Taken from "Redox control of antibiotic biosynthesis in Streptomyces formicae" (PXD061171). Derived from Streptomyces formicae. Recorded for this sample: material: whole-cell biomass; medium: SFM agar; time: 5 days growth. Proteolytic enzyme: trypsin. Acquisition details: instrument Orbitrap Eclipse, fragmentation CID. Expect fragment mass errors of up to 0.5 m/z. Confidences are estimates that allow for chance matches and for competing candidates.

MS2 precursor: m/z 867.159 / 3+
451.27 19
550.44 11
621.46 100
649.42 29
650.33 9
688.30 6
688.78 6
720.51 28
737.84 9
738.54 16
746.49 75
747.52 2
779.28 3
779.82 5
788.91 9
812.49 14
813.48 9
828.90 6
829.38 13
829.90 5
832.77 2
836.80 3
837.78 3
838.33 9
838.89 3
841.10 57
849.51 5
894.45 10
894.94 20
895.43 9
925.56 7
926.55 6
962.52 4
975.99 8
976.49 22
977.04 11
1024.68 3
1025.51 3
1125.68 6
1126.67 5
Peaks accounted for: y1 = 451.27, y3 = 649.42, y4 = 812.49, y5 = 925.56, y6 = 1024.68, y7 = 1125.68, b9^2 = 688.30, b10^2 = 737.84, b11^2 = 788.91, b12^2 = 838.33, b13^2 = 894.94, b14^2 = 976.49, b12-H2O^2 = 828.90, y3 isotope = 650.33, y4 isotope = 813.48, y7 isotope = 1126.67
Proposed sequence: (+304.21)-DSFQLITEHVTVLYPTK(+304.21) (0.99)
Mods: a TMTpro tag on the N-terminus and a TMTpro tag on K17
Calculated monoisotopic mass: 2598.4554 Da
Matched intensity: 32%
Bonds covered: 7 of 16
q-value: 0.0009
Protein: DNA polymerase I (polA, A0A291Q672)
Protein's organism: Streptomyces formicae
Precursor neutral mass: 2598.455 Da
Residues the ladder does not order: D1-H9, P15-T16